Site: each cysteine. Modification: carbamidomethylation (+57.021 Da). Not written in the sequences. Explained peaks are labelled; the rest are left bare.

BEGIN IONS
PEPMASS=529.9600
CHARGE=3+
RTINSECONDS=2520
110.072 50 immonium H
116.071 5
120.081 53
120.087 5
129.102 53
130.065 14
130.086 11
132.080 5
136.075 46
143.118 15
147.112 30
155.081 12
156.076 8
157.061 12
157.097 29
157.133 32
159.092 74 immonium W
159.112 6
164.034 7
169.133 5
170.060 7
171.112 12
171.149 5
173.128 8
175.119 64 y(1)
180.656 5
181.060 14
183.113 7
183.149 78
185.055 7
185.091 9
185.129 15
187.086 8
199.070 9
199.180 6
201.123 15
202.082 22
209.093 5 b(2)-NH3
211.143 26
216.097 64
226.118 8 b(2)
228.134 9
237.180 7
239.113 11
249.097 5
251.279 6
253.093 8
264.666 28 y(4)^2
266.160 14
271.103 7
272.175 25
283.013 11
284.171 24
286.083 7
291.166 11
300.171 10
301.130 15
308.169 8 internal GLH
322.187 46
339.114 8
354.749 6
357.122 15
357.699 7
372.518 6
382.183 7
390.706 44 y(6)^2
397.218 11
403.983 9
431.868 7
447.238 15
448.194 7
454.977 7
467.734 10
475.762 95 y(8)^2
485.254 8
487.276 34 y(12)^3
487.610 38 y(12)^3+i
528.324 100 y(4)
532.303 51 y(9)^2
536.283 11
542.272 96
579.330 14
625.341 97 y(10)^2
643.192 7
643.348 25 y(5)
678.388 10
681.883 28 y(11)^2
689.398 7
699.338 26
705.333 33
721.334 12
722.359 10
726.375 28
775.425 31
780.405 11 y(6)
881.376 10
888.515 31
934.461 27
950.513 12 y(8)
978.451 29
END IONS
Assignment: QPIWIGLHDPQKR
Probability: 0.99
Modifications: none
Chemical formula: C73H114N22O18
Intensity explained: 36%
Backbone bonds with an ion: 9 of 12
Precursor neutral mass: 1586.858 Da

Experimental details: Organism(s): Homo sapiens. Note that fragmentation was by HCD.